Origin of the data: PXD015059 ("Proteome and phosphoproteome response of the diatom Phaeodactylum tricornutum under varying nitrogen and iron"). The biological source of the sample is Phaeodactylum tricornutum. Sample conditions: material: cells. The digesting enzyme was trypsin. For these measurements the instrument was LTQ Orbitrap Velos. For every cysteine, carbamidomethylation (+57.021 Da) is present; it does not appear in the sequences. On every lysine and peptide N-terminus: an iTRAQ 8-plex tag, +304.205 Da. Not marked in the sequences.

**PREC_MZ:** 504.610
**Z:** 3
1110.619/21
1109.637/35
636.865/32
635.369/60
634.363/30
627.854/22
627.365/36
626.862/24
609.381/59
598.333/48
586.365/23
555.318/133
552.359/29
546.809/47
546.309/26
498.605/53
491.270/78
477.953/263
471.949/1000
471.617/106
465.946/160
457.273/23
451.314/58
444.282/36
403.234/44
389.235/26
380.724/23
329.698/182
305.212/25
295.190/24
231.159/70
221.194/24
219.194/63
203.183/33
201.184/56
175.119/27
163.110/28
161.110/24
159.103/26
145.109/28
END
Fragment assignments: 471.949 precursor-H3PO4(3+); 329.698 b3-H3PO4(2+); 231.159 b1(2+); 609.381 y3; 451.314 y1; 498.605 precursor-H2O(3+); 403.234 b4-H3PO4(2+); 552.359 y2; 305.212 tag ion; 295.190 b2(2+)
Shortlist:
- RQS[+79.9663]FGTK (almost certain)
Monoisotopic mass: 1510.8119 Da
Bonds covered: 5 of 6
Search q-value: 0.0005
From protein: SPX domain-containing protein (PTTT1_LOCUS46972, A0A8J9TLM3)
Protein's organism: Phaeodactylum tricornutum
Observed mass: 1510.808 Da
Order not shown by the fragments: S3-F4